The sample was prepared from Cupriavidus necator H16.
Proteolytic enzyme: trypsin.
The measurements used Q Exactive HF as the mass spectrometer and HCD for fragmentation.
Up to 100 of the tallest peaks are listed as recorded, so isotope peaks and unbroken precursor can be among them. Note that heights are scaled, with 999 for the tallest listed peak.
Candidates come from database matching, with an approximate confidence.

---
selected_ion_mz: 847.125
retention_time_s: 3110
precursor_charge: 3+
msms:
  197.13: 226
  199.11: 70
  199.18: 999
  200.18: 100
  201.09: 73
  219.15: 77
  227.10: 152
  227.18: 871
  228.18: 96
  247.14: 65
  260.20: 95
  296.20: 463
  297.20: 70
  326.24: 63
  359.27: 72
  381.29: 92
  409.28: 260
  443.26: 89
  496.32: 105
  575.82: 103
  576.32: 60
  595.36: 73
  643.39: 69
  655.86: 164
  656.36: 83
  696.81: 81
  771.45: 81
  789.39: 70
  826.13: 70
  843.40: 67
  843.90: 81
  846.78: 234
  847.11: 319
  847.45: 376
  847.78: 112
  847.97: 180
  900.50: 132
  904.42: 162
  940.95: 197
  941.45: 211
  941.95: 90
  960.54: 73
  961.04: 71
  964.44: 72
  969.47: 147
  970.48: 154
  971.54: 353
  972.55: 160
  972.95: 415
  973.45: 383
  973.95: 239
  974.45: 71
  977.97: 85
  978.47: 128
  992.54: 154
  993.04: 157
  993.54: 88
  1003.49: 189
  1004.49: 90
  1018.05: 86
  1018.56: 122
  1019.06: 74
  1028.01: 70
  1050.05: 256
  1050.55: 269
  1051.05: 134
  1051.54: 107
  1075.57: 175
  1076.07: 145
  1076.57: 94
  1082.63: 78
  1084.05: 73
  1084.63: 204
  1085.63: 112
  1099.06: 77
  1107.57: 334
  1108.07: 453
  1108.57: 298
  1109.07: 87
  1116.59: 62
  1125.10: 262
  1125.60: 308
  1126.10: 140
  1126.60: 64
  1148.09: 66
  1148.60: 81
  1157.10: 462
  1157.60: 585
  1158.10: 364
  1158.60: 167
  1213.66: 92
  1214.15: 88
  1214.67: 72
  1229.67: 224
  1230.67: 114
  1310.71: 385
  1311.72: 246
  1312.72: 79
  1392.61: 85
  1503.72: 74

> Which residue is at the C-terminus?
Lysine, i.e. K.

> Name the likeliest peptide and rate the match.
LLVDN(deam)GRLTVM(ox)PEIAEQFHVLK
ID confidence: almost certain

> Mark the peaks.
| m/z | ion |
|---|---|
| 199.11 | internal-PE-CO |
| 199.18 | a2+ |
| 200.18 | a2+ iso1 |
| 201.09 | internal-AE |
| 227.10 | internal-PE |
| 227.18 | b2+ |
| 228.18 | b2+ iso1 |
| 260.20 | y2+ |
| 326.24 | b3+ |
| 359.27 | y3+ |
| 496.32 | y4+ |
| 643.39 | y5+ |
| 655.86 | y11++ |
| 656.36 | y11++ iso1 |
| 771.45 | y6+ |
| 900.50 | y7+ |
| 960.54 | y17-CH4SO++ |
| 961.04 | y17-CH4SO++ iso1 |
| 971.54 | y8+ |
| 972.55 | y8+ iso1 |
| 992.54 | y17++ |
| 993.04 | y17++ iso1 |
| 993.54 | y17++ iso2 |
| 1018.05 | y18-CH4SO++ |
| 1018.56 | y18-CH4SO++ iso1 |
| 1019.06 | y18-CH4SO++ iso2 |
| 1050.05 | y18++ |
| 1050.55 | y18++ iso1 |
| 1051.05 | y18++ iso2 |
| 1075.57 | y19-CH4SO++ |
| 1076.07 | y19-CH4SO++ iso1 |
| 1076.57 | y19-CH4SO++ iso2 |
| 1084.63 | y9+ |
| 1085.63 | y9+ iso1 |
| 1099.06 | y19-NH3++ |
| 1107.57 | y19++ |
| 1108.07 | y19++ iso1 |
| 1108.57 | y19++ iso2 |
| 1109.07 | y19++ iso3 |
| 1125.10 | y20-CH4SO++ |
| 1125.60 | y20-CH4SO++ iso1 |
| 1126.10 | y20-CH4SO++ iso2 |
| 1126.60 | y20-CH4SO++ iso3 |
| 1148.09 | y20-H2O++ |
| 1148.60 | y20-H2O++ iso1 |
| 1157.10 | y20++ |
| 1157.60 | y20++ iso1 |
| 1158.10 | y20++ iso2 |
| 1158.60 | y20++ iso3 |
| 1213.66 | y10+ |
| 1214.67 | y10+ iso1 |
| 1229.67 | b11+ |
| 1230.67 | b11+ iso1 |
| 1310.71 | y11+ |
| 1311.72 | y11+ iso1 |
| 1312.72 | y11+ iso2 |

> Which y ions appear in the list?
y2, y3, y4, y5, y6, y7, y8, y9, y10, y11, y17, y18, y19 and y20.

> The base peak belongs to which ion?
The identity of the m/z 199.18 peak is a2+: the first 2 residues (LL), charge 1+, minus CO.

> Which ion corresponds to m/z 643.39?
The ion y5+ gives the peak at m/z 643.39; it corresponds to the last 5 residues (FHVLK), charge 1+.